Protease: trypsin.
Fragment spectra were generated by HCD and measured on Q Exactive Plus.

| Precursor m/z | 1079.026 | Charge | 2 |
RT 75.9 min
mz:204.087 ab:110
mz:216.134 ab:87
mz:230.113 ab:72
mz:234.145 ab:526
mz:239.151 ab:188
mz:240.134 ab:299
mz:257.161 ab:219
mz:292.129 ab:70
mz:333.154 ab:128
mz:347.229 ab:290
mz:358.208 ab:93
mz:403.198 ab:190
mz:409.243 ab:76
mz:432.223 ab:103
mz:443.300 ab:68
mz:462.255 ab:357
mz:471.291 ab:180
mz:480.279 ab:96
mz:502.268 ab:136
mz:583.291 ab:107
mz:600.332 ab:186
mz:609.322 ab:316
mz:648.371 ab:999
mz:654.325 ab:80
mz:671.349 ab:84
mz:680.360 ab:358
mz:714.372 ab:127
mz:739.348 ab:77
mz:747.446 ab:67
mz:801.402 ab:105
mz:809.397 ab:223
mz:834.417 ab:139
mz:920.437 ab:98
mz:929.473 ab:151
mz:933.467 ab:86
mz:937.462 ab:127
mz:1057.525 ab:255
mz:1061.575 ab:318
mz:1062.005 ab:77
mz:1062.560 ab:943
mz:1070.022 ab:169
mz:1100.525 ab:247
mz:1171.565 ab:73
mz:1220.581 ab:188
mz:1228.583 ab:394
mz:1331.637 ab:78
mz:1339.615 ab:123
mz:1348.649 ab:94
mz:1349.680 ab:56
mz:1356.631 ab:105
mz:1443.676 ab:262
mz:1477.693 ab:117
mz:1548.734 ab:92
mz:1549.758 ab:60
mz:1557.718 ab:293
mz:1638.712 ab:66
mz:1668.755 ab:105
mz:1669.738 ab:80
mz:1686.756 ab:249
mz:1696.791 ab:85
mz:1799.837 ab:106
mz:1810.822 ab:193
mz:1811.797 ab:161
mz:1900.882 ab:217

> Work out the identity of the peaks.
234.145: y2 +SK; 347.229: y3 +I; 462.255: y4 +D; 609.322: y5 +F; 680.360: y6 +A; 809.397: y7 +E; 937.462: y8 +Q; 1100.525: y9 +Y; 1171.565: y10 +A; 1228.583: y11 +G; 1356.631: y12 +Q; 1443.676: y13 +S; 1557.718: y14 +N; 1686.756: y15 +E; 1799.837: y16 +I; 1900.882: y17 +T; 257.161: b2 +KQ; 358.208: b3 +T; 471.291: b4 +I; 600.332: b5 +E; 714.372: b6 +N; 801.402: b7 +S; 929.473: b8 +Q; 1057.525: b10 +GA; 1220.581: b11 +Y; 1348.649: b12 +Q; 1477.693: b13 +E; 739.348: b13²⁺; 1548.734: b14 +A; 1810.822: b16 +FD; 216.134: y2-H2O; 920.437: y8-NH3; 1339.615: y12-NH3; 1668.755: y15-H2O; 1669.738: y15-NH3; 239.151: b2-H2O; 240.134: b2-NH3; 443.300: a4; 1070.022: p-H2O²⁺; 230.113: internal QT; 292.129: internal YQ

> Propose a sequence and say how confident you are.
KQTIENSQGAYQEAFDISK
Assignment confidence: 99%

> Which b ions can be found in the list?
b2, b3, b4, b5, b6, b7, b8, b10, b11, b12, b13, b14 and b16.

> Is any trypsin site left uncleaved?
The chain stayed uncut after K1, which makes 1.